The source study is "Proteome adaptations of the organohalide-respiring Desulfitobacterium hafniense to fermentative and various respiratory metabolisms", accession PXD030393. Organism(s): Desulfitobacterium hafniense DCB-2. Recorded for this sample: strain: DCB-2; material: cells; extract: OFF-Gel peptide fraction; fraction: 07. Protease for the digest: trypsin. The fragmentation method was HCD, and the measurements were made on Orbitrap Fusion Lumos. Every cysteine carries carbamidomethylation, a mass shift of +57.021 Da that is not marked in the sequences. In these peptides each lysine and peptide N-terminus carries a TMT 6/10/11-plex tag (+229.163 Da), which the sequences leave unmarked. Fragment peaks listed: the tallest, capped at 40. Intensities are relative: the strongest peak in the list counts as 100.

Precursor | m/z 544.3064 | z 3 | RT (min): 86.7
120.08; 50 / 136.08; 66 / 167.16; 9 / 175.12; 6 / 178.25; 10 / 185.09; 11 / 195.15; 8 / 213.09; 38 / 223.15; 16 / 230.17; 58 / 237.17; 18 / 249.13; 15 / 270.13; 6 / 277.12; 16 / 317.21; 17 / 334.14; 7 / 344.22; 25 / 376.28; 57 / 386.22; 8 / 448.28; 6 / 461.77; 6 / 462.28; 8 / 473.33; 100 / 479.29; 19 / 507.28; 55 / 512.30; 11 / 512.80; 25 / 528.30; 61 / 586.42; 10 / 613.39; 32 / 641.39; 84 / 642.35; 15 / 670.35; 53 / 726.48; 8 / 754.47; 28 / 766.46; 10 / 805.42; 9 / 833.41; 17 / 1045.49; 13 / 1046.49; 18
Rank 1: NYYYPDLPK
Probability correct: 0.99
Not ruled out: -
Modified residues: only the fixed ones; Elemental formula: C73[13C]8H117N13[15N]2O20; Theoretical neutral mass: 1629.8808 Da; Explained intensity: 55%; Bond coverage: 7 of 8; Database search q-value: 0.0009; Protein match: Aspartyl/glutamyl-tRNA(Asn/Gln) amidotransferase subunit B (gatB, B8FXM2); Position in protein: 81-89; Organism: Desulfitobacterium hafniense; Stretches of unproven order: P5-D6
Fragment annotation:
y1 +K: 376.28
y2 +P: 473.33
y2(2+): 237.17
y3 +L: 586.42
b1 +N: 344.22
b2 +Y: 507.28
b3 +Y: 670.35
b4 +Y: 833.41
b6 +PD: 1045.49
a2: 479.29
a3: 642.35
a4: 805.42
internal PD-CO: 185.09
internal PD: 213.09
immonium Y: 136.08
intact tag: 230.17